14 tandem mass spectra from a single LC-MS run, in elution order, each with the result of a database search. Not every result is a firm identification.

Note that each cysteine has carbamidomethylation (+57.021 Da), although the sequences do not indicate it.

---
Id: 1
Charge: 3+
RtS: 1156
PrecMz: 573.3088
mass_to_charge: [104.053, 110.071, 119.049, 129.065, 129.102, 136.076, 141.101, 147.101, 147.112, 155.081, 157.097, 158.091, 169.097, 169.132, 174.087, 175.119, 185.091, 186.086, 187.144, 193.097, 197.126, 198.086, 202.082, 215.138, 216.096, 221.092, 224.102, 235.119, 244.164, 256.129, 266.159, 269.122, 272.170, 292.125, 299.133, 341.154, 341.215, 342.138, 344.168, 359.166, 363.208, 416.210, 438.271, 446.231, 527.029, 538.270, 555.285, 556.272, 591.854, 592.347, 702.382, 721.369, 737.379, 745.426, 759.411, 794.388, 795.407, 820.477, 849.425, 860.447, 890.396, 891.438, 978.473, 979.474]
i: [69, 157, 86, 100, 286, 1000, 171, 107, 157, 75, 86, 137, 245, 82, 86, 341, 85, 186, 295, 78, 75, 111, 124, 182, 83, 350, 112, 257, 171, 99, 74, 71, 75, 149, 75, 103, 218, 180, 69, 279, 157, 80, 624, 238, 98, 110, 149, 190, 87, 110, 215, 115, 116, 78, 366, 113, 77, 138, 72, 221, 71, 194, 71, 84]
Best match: YGAAGDPHKPVSVPPPK picked at isotope +1
Estimated probability: 99%
Fragment ions:
m/z 110.071: Imm-H
m/z 129.102: y1-H2O+
m/z 136.076: Imm-Y
m/z 147.112: y1+
m/z 193.097: a2+
m/z 221.092: b2+
m/z 244.164: y2+
m/z 292.125: b3+
m/z 341.215: y3+
m/z 438.271: y4+
m/z 538.270: b11-H2O++
m/z 591.854: y11++
m/z 737.379: b15++
m/z 820.477: y8+

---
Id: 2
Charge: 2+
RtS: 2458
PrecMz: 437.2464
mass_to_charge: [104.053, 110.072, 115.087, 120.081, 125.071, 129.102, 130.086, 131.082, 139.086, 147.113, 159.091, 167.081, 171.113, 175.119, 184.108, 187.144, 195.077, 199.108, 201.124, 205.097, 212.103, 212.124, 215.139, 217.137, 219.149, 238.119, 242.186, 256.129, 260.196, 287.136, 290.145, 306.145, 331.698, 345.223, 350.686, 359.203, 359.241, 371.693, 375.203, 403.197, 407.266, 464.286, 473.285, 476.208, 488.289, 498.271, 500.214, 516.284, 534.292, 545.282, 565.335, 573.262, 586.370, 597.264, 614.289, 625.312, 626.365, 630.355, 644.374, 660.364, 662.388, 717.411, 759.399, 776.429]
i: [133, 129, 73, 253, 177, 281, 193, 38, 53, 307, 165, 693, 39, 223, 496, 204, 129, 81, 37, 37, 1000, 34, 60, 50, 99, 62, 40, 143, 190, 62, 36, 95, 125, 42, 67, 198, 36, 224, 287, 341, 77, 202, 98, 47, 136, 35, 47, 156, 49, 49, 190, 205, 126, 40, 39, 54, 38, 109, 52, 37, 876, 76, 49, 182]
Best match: PNPTGFLK
Estimated probability: 99%
Precursor mass error: +3.0 ppm
Fragment ions:
m/z 120.081: Imm-F
m/z 129.102: y1-H2O+
m/z 130.086: y1-NH3+
m/z 147.113: y1+
m/z 171.113: int PT-CO
m/z 184.108: a2+
m/z 195.077: b2-NH3+
m/z 199.108: int PT
m/z 205.097: int GF
m/z 212.103: b2+
m/z 238.119: int PTG-H2O
m/z 242.186: y2-H2O+
m/z 256.129: int PTG
m/z 260.196: y2+
m/z 306.145: int TGF
m/z 331.698: y6++
m/z 403.197: int PTGF
m/z 407.266: y3+
m/z 464.286: y4+
m/z 516.284: int PTGFL
m/z 565.335: y5+
m/z 597.264: b6-NH3+
m/z 614.289: b6+
m/z 644.374: y6-H2O+
m/z 662.388: y6+
m/z 759.399: y7-NH3+
m/z 776.429: y7+

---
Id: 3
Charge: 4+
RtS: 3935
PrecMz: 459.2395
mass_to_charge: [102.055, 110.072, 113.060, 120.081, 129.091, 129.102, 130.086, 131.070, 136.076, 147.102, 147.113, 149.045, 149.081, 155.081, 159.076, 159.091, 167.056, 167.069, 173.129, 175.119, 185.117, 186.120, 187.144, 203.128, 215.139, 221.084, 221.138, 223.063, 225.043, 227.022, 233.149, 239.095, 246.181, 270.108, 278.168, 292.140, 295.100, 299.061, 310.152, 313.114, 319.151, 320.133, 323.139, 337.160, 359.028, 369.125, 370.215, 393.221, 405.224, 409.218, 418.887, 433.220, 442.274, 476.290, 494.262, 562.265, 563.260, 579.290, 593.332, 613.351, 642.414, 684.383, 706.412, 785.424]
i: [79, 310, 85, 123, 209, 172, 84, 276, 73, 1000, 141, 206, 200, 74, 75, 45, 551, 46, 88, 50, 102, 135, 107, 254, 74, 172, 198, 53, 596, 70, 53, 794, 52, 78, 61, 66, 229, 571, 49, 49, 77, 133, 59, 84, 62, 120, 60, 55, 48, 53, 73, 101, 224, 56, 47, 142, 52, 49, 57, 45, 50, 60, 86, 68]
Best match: QAHLEPGDSLTAHVMVK picked at isotope +1
Estimated probability: 99%
Fragment ions:
m/z 102.055: Imm-E
m/z 110.072: Imm-H
m/z 129.102: y1-H2O+
m/z 130.086: y1-NH3+
m/z 147.113: y1+
m/z 246.181: y2+
m/z 319.151: b3-H2O+
m/z 320.133: b3-NH3+
m/z 337.160: b3+
m/z 393.221: y7++
m/z 418.887: y12+++
m/z 433.220: b4-NH3+
m/z 476.290: y4+
m/z 562.265: b5-NH3+
m/z 579.290: b5+
m/z 613.351: y5+
m/z 684.383: y6+
m/z 785.424: y7+

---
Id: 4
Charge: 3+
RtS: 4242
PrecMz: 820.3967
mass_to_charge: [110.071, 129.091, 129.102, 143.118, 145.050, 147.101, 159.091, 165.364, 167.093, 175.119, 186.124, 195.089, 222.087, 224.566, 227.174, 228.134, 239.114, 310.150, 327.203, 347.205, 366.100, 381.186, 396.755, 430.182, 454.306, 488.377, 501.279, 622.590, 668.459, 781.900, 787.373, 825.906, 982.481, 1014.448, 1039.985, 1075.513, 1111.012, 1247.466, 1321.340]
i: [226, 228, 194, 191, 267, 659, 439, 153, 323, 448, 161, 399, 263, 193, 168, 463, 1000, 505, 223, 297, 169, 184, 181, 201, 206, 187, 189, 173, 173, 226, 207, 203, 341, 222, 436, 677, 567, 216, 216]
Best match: THAADWQSTVQATYRPPSDATR
Estimated probability: 90%
Precursor mass error: +2.3 ppm | Cleavage: one end was not made by the enzyme
Fragment ions:
m/z 110.071: Imm-H
m/z 159.091: Imm-W
m/z 175.119: y1+
m/z 228.134: int VQ
m/z 239.114: b2+
m/z 310.150: b3+
m/z 347.205: y3+
m/z 381.186: b4+
m/z 781.900: y14++
m/z 982.481: y17++
m/z 1039.985: y18++
m/z 1075.513: y19++

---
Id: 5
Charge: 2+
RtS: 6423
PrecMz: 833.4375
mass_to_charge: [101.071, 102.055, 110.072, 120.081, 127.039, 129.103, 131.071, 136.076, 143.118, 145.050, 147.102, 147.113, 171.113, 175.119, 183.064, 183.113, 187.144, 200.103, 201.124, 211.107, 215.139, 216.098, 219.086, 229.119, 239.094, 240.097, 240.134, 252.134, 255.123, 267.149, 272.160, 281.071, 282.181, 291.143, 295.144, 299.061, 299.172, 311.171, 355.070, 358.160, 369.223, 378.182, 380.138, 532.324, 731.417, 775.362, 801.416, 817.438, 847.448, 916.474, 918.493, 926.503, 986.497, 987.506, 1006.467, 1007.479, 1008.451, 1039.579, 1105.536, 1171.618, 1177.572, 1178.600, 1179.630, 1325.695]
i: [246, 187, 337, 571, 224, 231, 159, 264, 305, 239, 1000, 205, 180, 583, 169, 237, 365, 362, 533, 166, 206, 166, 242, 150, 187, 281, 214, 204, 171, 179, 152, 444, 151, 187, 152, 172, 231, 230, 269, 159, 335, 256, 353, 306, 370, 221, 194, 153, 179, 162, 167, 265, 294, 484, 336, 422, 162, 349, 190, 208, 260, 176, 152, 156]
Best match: no reliable match

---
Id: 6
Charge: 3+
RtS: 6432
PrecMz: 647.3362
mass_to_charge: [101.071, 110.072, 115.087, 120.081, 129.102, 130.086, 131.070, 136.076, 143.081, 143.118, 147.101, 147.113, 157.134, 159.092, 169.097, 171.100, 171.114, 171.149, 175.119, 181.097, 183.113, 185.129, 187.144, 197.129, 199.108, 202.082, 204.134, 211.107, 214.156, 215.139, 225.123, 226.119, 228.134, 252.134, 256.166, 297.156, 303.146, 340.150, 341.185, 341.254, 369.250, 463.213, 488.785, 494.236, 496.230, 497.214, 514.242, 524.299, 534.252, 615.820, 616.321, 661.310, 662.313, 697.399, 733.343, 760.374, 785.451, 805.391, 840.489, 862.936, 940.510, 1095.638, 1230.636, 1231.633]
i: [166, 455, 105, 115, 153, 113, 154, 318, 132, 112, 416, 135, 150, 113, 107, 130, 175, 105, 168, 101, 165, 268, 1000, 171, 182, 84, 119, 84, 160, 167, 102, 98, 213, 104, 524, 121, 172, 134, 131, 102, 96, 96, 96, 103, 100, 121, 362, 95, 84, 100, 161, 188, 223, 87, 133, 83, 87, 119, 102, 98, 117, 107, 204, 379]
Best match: QLDAVTAN(deam)GNAALHMATLK
Estimated probability: 25%
Alternatives: Q(deam)LDAVTANGNAALHMATLK (10%); DM(ox)MYRLVNVLRSGGGAGK (10%)
Fragment ions for the leading candidate:
m/z 101.071: a1+
m/z 110.072: Imm-H
m/z 129.102: y1-H2O+
m/z 130.086: y1-NH3+
m/z 147.113: y1+
m/z 214.156: a2+
m/z 225.123: b2-NH3+
m/z 340.150: b3-NH3+

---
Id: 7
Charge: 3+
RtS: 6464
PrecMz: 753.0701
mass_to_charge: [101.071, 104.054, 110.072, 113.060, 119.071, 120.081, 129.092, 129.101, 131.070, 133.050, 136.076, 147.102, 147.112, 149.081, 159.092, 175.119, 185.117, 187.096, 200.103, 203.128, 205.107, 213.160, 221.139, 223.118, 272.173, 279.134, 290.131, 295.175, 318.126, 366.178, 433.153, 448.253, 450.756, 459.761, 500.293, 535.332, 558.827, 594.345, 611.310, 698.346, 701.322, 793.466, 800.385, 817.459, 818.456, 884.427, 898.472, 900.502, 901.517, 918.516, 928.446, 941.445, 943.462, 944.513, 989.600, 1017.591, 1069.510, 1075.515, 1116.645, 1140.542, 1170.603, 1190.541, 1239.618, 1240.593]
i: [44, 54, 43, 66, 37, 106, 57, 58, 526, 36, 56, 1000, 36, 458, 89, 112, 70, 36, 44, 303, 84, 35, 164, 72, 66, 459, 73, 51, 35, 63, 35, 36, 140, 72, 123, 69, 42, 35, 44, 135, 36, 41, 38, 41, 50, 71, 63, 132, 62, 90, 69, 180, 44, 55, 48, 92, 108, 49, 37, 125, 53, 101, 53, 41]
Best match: RPPLAPGGATVVAQGWSYTATR picked at isotope +1
Estimated probability: 99%
Fragment ions:
m/z 101.071: Imm-Q
m/z 119.071: b2-NH3++
m/z 136.076: Imm-Y
m/z 159.092: Imm-W
m/z 175.119: y1+
m/z 448.253: y4+
m/z 450.756: b10-H2O++
m/z 459.761: b10++
m/z 500.293: b11-H2O++
m/z 535.332: b5+
m/z 558.827: b12++
m/z 594.345: b13++
m/z 611.310: y5+
m/z 698.346: y6+
m/z 817.459: b9+
m/z 818.456: b9+ iso1
m/z 884.427: y7+
m/z 900.502: b10-H2O+
m/z 918.516: b10+
m/z 941.445: y8+
m/z 1017.591: b11+
m/z 1069.510: y9+
m/z 1116.645: b12+
m/z 1140.542: y10+
m/z 1239.618: y11+

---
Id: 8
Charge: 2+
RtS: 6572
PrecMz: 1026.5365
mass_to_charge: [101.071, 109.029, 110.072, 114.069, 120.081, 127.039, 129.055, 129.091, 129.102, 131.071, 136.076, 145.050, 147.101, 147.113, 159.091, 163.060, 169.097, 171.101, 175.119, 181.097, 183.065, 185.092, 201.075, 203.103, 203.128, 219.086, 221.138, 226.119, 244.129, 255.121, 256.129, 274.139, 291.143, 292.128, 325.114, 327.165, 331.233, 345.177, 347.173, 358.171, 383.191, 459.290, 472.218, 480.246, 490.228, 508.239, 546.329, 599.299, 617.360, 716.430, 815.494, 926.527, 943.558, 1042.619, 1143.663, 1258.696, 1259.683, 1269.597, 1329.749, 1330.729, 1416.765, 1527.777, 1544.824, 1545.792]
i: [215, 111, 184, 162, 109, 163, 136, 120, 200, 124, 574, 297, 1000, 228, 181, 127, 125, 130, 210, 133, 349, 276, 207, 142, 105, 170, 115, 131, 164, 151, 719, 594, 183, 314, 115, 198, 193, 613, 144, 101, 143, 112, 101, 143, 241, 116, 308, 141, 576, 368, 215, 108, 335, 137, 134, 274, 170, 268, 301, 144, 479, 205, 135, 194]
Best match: TTAAYQSADTVQVVASQALK
Estimated probability: 99%
Precursor mass error: +2.4 ppm | Cleavage: one end was not made by the enzyme
Fragment ions:
m/z 101.071: Imm-Q
m/z 129.102: y1-H2O+
m/z 136.076: Imm-Y
m/z 147.113: y1+
m/z 185.092: b2-H2O+
m/z 203.103: b2+
m/z 226.119: int TAA-H2O
m/z 244.129: int TAA
m/z 256.129: b3-H2O+
m/z 274.139: b3+
m/z 292.128: int YQ
m/z 327.165: b4-H2O+
m/z 331.233: y3+
m/z 345.177: b4+
m/z 358.171: int ASQA
m/z 459.290: y4+
m/z 480.246: a5+
m/z 490.228: b5-H2O+
m/z 508.239: b5+
m/z 546.329: y5+
m/z 617.360: y6+
m/z 716.430: y7+
m/z 815.494: y8+
m/z 926.527: y9-NH3+
m/z 943.558: y9+
m/z 1042.619: y10+
m/z 1143.663: y11+
m/z 1258.696: y12+
m/z 1329.749: y13+
m/z 1416.765: y14+
m/z 1544.824: y15+

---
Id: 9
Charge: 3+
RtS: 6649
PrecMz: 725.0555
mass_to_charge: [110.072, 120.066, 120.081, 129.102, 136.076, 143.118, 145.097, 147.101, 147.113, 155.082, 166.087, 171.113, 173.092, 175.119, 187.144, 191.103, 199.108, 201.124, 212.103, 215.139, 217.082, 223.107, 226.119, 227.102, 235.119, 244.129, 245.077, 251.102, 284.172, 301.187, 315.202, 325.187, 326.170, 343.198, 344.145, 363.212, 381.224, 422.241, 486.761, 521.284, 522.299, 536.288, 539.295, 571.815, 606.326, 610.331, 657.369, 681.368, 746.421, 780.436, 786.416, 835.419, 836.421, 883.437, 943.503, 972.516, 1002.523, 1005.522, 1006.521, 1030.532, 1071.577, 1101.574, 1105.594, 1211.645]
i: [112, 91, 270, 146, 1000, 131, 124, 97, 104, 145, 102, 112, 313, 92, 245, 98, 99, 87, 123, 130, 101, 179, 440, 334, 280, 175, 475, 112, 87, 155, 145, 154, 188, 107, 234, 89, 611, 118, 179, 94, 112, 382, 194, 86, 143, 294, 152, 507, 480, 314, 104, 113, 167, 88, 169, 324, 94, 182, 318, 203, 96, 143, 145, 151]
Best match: LLGHDPLPEVASYVAAGTPHK picked at isotope +1
Estimated probability: 99%
Fragment ions:
m/z 110.072: Imm-H
m/z 129.102: y1-H2O+
m/z 136.076: Imm-Y
m/z 143.118: int LG-CO
m/z 147.113: y1+
m/z 171.113: int LG
m/z 199.108: int TP
m/z 223.107: int SY-CO
m/z 227.102: int PE
m/z 235.119: int PH
m/z 251.102: int SY
m/z 284.172: y2+
m/z 326.170: int DPL
m/z 363.212: y3-H2O+
m/z 381.224: y3+
m/z 422.241: b8++
m/z 486.761: b9++
m/z 521.284: y5-H2O+
m/z 536.288: b5+
m/z 539.295: y5+
m/z 571.815: b11++
m/z 606.326: b12-H2O++
m/z 610.331: y6+
m/z 681.368: y7+
m/z 746.421: b7+
m/z 780.436: y8+
m/z 943.503: y9+
m/z 972.516: b9+
m/z 1030.532: y10+
m/z 1071.577: b10+
m/z 1101.574: y11+
m/z 1211.645: b12-H2O+

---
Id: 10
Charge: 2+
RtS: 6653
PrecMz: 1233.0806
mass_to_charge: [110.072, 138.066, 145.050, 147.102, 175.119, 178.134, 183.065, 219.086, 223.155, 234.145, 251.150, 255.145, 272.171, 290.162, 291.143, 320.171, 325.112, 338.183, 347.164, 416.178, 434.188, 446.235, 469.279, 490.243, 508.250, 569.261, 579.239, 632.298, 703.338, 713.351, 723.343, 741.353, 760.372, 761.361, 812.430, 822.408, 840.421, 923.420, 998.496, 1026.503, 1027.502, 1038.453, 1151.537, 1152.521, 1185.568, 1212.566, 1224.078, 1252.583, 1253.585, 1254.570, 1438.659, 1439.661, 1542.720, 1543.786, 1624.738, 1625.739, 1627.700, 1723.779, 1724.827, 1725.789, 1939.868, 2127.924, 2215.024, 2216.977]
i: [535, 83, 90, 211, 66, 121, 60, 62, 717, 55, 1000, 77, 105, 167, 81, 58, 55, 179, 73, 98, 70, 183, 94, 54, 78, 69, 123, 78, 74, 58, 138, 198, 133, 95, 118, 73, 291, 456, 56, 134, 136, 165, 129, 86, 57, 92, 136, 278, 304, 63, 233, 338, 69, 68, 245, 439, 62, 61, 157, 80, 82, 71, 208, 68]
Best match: HLSSTSQVWWTIDYGAGESSPR picked at isotope +1
Estimated probability: 90%
Fragment ions:
m/z 110.072: Imm-H
m/z 175.119: y1+
m/z 223.155: a2+
m/z 251.150: b2+
m/z 255.145: y2-NH3+
m/z 272.171: y2+
m/z 320.171: b3-H2O+
m/z 338.183: b3+
m/z 446.235: y4+
m/z 508.250: b5-H2O+
m/z 632.298: y6+
m/z 703.338: y7+
m/z 723.343: b7-H2O+
m/z 741.353: b7+
m/z 812.430: a8+
m/z 822.408: b8-H2O+
m/z 840.421: b8+
m/z 923.420: y9+
m/z 1026.503: b9+
m/z 1027.502: b9+ iso1
m/z 1038.453: y10+
m/z 1151.537: y11+
m/z 1212.566: b10+
m/z 1224.078: precursor-NH3++
m/z 1252.583: y12+
m/z 1253.585: y12+ iso1
m/z 1438.659: y13+
m/z 1439.661: y13+ iso1
m/z 1624.738: y14+
m/z 1625.739: y14+ iso1

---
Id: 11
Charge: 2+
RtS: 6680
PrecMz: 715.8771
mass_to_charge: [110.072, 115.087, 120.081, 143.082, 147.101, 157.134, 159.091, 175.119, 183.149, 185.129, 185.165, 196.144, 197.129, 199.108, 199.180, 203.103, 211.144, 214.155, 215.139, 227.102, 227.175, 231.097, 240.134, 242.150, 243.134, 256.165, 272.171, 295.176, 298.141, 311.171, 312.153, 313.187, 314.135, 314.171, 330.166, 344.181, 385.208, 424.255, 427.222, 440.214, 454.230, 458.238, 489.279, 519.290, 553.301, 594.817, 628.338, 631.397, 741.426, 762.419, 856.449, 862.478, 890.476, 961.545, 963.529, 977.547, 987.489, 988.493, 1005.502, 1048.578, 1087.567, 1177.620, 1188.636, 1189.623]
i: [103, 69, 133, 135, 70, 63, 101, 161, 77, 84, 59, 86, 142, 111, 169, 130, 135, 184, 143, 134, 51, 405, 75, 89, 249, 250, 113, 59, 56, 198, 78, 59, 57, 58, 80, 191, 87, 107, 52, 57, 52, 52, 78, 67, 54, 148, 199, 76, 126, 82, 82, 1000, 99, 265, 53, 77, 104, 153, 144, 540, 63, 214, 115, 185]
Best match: TELVMDIPGVAER picked at isotope +1
Estimated probability: 99%
Fragment ions:
m/z 175.119: y1+
m/z 203.103: a2+
m/z 231.097: b2+
m/z 344.181: b3+
m/z 628.338: y6+
m/z 741.426: y7+
m/z 856.449: y8+
m/z 987.489: y9+
m/z 988.493: y9+ iso1

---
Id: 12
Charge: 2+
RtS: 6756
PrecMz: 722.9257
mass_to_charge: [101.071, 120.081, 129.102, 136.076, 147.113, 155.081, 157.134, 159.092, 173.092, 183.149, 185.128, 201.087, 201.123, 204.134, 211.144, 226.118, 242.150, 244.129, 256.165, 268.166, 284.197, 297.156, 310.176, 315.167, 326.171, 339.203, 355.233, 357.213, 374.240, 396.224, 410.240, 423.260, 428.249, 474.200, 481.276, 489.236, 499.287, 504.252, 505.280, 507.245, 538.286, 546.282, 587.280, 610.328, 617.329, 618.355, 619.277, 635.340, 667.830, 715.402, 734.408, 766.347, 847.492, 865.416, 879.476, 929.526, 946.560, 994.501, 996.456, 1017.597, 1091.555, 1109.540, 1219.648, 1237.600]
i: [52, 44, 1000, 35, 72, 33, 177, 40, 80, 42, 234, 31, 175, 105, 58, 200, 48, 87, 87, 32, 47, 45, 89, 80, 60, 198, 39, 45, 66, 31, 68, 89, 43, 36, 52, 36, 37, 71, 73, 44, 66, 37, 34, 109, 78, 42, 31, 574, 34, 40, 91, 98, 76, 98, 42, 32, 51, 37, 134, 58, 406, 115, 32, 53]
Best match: ALATAAVIVPN(deam)LYK
Estimated probability: 99%
Precursor mass error: +2.2 ppm
Fragment ions:
m/z 129.102: y1-H2O+
m/z 136.076: Imm-Y
m/z 147.113: y1+
m/z 157.134: a2+
m/z 185.128: b2+
m/z 226.118: int ATA-H2O
m/z 242.150: int AAV
m/z 244.129: int ATA
m/z 256.165: b3+
m/z 284.197: int AVI
m/z 310.176: y2+
m/z 315.167: int ATAA
m/z 326.171: int PN(deam)L
m/z 339.203: b4-H2O+
m/z 355.233: int AAVI
m/z 357.213: b4+
m/z 410.240: b5-H2O+
m/z 423.260: y3+
m/z 428.249: b5+
m/z 481.276: b6-H2O+
m/z 489.236: int PN(deam)LY
m/z 499.287: b6+
m/z 538.286: y4+
m/z 635.340: y5+
m/z 734.408: y6+
m/z 847.492: y7+
m/z 929.526: y8-NH3+
m/z 946.560: y8+
m/z 1017.597: y9+

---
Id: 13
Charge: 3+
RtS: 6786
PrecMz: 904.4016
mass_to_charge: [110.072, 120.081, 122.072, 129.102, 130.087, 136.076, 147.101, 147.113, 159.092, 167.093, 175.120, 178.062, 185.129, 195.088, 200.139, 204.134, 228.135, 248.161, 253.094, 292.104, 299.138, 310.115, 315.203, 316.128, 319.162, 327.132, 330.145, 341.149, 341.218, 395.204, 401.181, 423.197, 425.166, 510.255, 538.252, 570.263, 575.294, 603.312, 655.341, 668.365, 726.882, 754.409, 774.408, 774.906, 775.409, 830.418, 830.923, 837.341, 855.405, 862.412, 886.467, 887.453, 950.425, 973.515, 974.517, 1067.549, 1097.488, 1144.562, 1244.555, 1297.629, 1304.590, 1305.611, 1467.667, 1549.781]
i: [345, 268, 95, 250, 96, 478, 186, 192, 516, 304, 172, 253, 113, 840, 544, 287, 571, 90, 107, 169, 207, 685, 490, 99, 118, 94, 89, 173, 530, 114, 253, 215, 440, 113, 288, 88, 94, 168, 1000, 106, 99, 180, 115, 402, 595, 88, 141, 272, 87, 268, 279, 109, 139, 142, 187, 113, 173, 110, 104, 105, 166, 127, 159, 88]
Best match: GHDIFWVGSHDN(deam)TFFITCQEDGK
Estimated probability: 85%
Precursor mass error: +2.6 ppm
Fragment ions:
m/z 110.072: Imm-H
m/z 120.081: Imm-F
m/z 129.102: y1-H2O+
m/z 130.087: y1-NH3+
m/z 147.113: y1+
m/z 159.092: Imm-W
m/z 167.093: a2+
m/z 195.088: b2+
m/z 204.134: y2+
m/z 292.104: b3-H2O+
m/z 310.115: b3+
m/z 319.162: y3+
m/z 395.204: a4+
m/z 423.197: b4+
m/z 570.263: b5+
m/z 837.341: y7+
m/z 855.405: b7+
m/z 950.425: y8+
m/z 1097.488: y9+
m/z 1244.555: y10+

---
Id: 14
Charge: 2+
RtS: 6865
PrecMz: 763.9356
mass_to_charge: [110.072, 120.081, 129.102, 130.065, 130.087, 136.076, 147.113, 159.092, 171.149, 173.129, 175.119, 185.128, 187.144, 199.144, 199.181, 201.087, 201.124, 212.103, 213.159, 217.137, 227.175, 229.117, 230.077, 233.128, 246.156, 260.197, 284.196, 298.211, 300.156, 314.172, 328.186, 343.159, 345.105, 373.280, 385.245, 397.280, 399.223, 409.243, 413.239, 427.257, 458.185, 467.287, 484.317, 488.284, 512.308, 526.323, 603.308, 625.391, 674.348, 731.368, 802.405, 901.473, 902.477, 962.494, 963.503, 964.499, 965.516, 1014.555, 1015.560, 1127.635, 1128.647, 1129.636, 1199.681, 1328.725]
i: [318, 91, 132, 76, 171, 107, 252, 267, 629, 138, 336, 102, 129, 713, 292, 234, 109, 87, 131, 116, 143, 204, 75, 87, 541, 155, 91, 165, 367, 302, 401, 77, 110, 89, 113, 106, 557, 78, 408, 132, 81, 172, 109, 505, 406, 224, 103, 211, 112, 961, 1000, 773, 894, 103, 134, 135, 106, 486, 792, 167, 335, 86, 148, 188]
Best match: VVEALLVAGADLEAR picked at isotope +1
Estimated probability: 99%
Fragment ions:
m/z 171.149: a2+
m/z 175.119: y1+
m/z 185.128: int AL
m/z 199.144: b2+
m/z 199.181: int LL-CO
m/z 201.087: int EA
m/z 201.124: int VE-CO
m/z 213.159: int LV
m/z 227.175: int LL
m/z 229.117: int VE
m/z 246.156: y2+
m/z 284.196: int LVA
m/z 298.211: int ALL
m/z 300.156: int VEA
m/z 314.172: int EAL
m/z 328.186: b3+
m/z 397.280: int ALLV
m/z 399.223: b4+
m/z 413.239: int VEAL
m/z 427.257: int EALL
m/z 488.284: y4+
m/z 512.308: b5+
m/z 603.308: y5+
m/z 625.391: b6+
m/z 674.348: y6+
m/z 731.368: y7+
m/z 802.405: y8+
m/z 901.473: y9+
m/z 902.477: y9+ iso1
m/z 1014.555: y10+
m/z 1015.560: y10+ iso1
m/z 1127.635: y11+
m/z 1128.647: y11+ iso1

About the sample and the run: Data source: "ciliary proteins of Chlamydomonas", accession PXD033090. Sample from Chlamydomonas reinhardtii. Sample conditions: strain: 21gr (CC-1690, mt+); genotype: wild type; material: cilia. The enzyme used for digestion was trypsin. Instrument: Q Exactive HF, HCD.